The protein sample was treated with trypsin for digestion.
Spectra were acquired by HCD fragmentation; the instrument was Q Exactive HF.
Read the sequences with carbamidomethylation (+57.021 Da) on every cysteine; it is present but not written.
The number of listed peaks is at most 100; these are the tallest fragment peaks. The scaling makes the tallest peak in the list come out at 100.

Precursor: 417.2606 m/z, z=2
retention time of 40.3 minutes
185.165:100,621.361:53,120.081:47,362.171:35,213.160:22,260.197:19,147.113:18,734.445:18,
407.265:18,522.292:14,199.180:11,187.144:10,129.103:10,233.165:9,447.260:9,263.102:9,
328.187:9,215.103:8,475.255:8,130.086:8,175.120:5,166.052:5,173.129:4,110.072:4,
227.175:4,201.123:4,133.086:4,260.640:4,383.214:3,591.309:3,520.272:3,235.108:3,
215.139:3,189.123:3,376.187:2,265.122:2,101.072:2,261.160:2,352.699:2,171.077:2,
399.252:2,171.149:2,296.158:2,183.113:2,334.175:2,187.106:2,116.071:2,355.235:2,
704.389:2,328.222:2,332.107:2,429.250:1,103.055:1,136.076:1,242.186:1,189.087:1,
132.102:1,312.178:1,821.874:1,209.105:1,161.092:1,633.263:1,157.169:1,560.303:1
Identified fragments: 147.11: y1 | 260.20: y2 | 407.27: y3 | 522.29: y4 | 621.36: y5 | 734.45: y6 | 213.16: b2 | 129.10: y1-H2O | 130.09: y1-NH3 | 242.19: y2-H2O | 185.17: a2 | 187.11: int. VD-CO | 215.10: int. VD | 233.17: int. FI-CO | 235.11: int. DF-CO | 261.16: int. FI | 263.10: int. DF | 328.19: int. IVD | 362.17: int. VDF | 376.19: int. DFI | 475.26: int. IVDF | 120.08: immonium F
Best hit: VIVDFIK
Probability: 99%
Chemical formula: C41H68N8O10
Calculated mass: 832.5058 Da
Error: +1.0 ppm
Matched intensity: 78%
Bond coverage: 6 of 6
Termini: one end was not made by the enzyme
Residues the ladder does not order: none